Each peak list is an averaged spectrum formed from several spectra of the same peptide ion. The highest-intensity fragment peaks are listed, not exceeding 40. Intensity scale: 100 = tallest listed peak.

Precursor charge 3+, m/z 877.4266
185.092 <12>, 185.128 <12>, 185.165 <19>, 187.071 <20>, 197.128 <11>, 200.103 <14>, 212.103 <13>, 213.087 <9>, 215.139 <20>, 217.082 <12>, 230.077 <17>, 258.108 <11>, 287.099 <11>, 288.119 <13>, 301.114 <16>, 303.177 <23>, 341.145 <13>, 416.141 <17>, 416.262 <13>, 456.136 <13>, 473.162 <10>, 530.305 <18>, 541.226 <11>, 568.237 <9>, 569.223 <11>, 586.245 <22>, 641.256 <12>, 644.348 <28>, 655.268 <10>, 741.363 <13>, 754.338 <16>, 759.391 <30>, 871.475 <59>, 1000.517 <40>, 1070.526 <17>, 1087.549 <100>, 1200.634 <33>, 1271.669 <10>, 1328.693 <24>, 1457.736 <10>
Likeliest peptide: N(deam)ANDGISVAQTTEGALSEINNNLQR
Conf.: 0.80
Competing matches: NAN(deam)DGISVAQTTEGALSEINNNLQR [0.20]
The fragments leave the site open.
Annotation (best match):
185.128: int. AL
187.071: b2+
200.103: int. AQ
217.082: int. SE
230.077: int. ND
258.108: int. EGA
287.099: int. NDG
288.119: int. TEG
301.114: b3+
303.177: y2+
416.141: b4+
416.262: y3+
456.136: b5-NH3+
473.162: b5+
530.305: y4+
568.237: b6-H2O+
569.223: b6-NH3+
586.245: b6+
644.348: y5+
655.268: b7-H2O+
741.363: y6-NH3+
754.338: b8-H2O+
871.475: y7+
1000.517: y8+
1070.526: y9-NH3+
1087.549: y9+
1200.634: y10+
1271.669: y11+
1328.693: y12+
1457.736: y13+

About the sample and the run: The sample was sourced from Escherichia coli. How were the ions fragmented? By HCD.